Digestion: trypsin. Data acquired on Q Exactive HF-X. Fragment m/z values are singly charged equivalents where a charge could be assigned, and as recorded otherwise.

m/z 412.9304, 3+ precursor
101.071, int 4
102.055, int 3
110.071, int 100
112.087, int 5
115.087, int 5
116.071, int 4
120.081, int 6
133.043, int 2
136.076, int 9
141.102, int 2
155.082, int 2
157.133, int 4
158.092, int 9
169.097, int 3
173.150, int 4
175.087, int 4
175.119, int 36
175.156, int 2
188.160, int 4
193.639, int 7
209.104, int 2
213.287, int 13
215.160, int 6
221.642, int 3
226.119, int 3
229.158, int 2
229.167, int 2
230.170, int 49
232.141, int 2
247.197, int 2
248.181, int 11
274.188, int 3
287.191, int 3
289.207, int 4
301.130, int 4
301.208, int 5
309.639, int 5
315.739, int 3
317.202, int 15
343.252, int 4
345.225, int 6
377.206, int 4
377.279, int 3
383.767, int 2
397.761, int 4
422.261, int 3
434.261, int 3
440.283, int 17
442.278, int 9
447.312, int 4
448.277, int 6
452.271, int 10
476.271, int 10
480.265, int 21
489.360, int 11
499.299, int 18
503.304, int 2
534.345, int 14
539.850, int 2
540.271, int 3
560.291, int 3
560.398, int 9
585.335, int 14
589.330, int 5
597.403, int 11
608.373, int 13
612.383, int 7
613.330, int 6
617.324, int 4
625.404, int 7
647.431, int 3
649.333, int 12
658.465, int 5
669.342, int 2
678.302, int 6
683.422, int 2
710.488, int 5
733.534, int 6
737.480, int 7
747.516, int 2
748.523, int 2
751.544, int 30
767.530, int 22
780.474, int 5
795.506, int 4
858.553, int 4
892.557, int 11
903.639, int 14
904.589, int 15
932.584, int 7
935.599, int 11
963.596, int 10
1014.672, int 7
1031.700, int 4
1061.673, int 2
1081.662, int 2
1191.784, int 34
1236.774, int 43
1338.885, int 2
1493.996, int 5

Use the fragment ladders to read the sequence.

The neutral mass is 1235.769 Da for the 3+ precursor at m/z 412.9304.

y series, read from the C-terminus, starting from water plus a proton (19.018):
y1 175.119: +156.101 = R
y2 274.188: +99.069 = V
y3 345.225: +71.037 = A
y4 442.278: +97.053 = P
y5 499.299: +57.021 = G
y6 612.383: +113.084 = L/I
y7 683.422: +71.039 = A
y8 780.474: +97.052 = P
Beyond the last y ion, up to the whole peptide (MH+): 456.30 = possibly A + R, or L/I + N, or Q + V, after taking off the terminal +229.16

Reading from the N-terminal end, the b series starts at a proton (1.007):
b? 625.404: +624.397 = a gap (residues unknown)
b? 795.506: +170.102 = possibly A + V, or G + L/I
b? 892.557: +97.051 = P
b? 963.596: +71.039 = A
MH+ minus water minus the last b ion: 255.17 = possibly R + V

So far the sequence reads <gap 456.30>PALGPAVR, with masses in place of the unread parts. L = Leu or Ile.

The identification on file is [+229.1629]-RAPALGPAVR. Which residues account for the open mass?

Gap 456.30 -> [+229.1629]-RA (456.301)
Whole peptide: calculated 1235.767 Da, measured 1235.769.

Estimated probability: 0.99
Interpreted peaks: imm R-17 (112.087) | y1-17 (158.092) | y1 (175.119) | b1^2 (193.639) | y4^2 (221.642) | b2^2 (229.158) | tag ion (230.170) | y2 (274.188) | y3 (345.225) | b2-17 (440.283) | y4 (442.278) | y5 (499.299) | a4 (597.403) | b4-17 (608.373) | y6 (612.383) | b4 (625.404) | y7 (683.422) | y8 (780.474) | b6 (795.506) | b7 (892.557) | a8 (935.599) | b8 (963.596) | precursor (1236.774)